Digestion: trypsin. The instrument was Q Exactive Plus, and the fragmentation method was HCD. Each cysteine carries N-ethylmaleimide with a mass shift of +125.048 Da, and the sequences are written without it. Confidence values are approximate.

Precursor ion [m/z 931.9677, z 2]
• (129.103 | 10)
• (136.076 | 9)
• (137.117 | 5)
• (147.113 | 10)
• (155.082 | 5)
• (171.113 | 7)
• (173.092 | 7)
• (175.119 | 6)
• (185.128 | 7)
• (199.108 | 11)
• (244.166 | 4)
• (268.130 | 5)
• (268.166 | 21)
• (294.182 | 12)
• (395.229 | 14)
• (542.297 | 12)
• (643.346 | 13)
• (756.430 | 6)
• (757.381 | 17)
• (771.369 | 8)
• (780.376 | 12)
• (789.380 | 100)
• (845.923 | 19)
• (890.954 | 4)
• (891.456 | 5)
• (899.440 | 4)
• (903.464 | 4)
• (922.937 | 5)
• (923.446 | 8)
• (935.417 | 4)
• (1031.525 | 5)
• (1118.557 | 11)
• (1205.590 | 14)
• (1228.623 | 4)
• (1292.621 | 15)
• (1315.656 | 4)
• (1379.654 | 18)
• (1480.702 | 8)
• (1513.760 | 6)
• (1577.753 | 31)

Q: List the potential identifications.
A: ATLPTSSSSQM[+15.9949]ITFTFK (0.99)

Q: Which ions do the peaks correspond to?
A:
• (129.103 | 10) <y1-H2O+>
• (136.076 | 9) <unknown>
• (137.117 | 5) <unknown>
• (147.113 | 10) <y1+>
• (155.082 | 5) <b2-H2O+>
• (171.113 | 7) <int. PT-CO>
• (173.092 | 7) <b2+>
• (175.119 | 6) <unknown>
• (185.128 | 7) <unknown>
• (199.108 | 11) <int. PT>
• (244.166 | 4) <unknown>
• (268.130 | 5) <unknown>
• (268.166 | 21) <b3-H2O+>
• (294.182 | 12) <y2+>
• (395.229 | 14) <y3+>
• (542.297 | 12) <y4+>
• (643.346 | 13) <y5+>
• (756.430 | 6) <y6+>
• (757.381 | 17) <y14-CH4SO++>
• (771.369 | 8) <unknown>
• (780.376 | 12) <y14-H2O++>
• (789.380 | 100) <y14++>
• (845.923 | 19) <y15++>
• (890.954 | 4) <unknown>
• (891.456 | 5) <unknown>
• (899.440 | 4) <unknown>
• (903.464 | 4) <y7+>
• (922.937 | 5) <unknown>
• (923.446 | 8) <parent-NH3++>
• (935.417 | 4) <unknown>
• (1031.525 | 5) <y8+>
• (1118.557 | 11) <y9+>
• (1205.590 | 14) <y10+>
• (1228.623 | 4) <y11-CH4SO+>
• (1292.621 | 15) <y11+>
• (1315.656 | 4) <y12-CH4SO+>
• (1379.654 | 18) <y12+>
• (1480.702 | 8) <y13+>
• (1513.760 | 6) <y14-CH4SO+>
• (1577.753 | 31) <y14+>

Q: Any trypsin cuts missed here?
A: Count: 0.

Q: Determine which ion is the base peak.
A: m/z 789.380 is y14++: the last 14 residues (PTSSSSQMITFTFK), charge 2+.

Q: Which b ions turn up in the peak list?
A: b2.